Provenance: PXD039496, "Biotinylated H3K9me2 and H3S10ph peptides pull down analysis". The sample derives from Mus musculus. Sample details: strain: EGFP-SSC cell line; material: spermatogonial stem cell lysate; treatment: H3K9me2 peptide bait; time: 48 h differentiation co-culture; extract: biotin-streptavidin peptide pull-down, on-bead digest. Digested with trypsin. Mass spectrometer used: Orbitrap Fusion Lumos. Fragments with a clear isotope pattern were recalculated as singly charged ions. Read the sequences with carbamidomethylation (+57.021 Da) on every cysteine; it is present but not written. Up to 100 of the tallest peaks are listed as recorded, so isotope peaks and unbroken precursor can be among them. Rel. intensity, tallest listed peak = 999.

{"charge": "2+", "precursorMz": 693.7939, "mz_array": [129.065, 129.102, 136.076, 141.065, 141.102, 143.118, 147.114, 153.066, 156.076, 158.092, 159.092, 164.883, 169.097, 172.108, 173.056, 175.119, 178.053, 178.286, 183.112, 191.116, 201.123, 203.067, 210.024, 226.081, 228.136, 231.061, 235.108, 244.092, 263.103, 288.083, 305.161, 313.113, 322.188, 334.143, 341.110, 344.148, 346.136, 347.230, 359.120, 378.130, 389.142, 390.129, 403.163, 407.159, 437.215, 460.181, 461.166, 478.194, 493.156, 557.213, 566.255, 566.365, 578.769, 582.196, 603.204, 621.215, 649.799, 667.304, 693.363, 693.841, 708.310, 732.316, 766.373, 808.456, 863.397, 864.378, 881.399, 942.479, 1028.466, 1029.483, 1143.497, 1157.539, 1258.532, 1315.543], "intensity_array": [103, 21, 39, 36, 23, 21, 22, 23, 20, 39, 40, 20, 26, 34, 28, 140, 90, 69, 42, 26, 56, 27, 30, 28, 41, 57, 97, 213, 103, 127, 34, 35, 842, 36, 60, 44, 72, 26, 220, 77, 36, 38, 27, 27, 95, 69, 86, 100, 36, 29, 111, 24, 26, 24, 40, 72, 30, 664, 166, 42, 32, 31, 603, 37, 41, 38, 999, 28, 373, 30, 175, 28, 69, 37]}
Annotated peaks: 175.119 = y1; 322.188 = y2; 437.215 = y3; 566.255 = y4; 667.304 = y5; 766.373 = y6; 881.399 = y7; 1028.466 = y8; 1143.497 = y9; 1258.532 = y10; 1315.543 = y11; 129.065 = b2; 244.092 = b3; 359.120 = b4; 621.215 = b6; 158.092 = y1-NH3; 305.161 = y2-NH3; 863.397 = y7-H2O; 864.378 = y7-NH3; 226.081 = b3-H2O; 341.110 = b4-H2O; 603.204 = b6-H2O; 173.056 = int GD; 183.112 = int VT-H2O; 201.123 = int VT; 203.067 = int DD-CO; 231.061 = int DD; 235.108 = int DF-CO; 263.103 = int DF; 288.083 = int GDD; 378.130 = int DDF; 493.156 = int DDFD
Likeliest peptide: AGDDFDVTEDFR
Estimated confidence: 99%
Mods: none
Elemental formula: C59H83N15O24
Monoisotopic mass: 1385.5735 Da
Error: -0.2 ppm
Share of listed intensity explained: 77%
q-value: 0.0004
Protein: Ribosome production factor 2 homolog (Rpf2, Q9JJ80)
Location: 146-157
Measured neutral mass: 1385.573 Da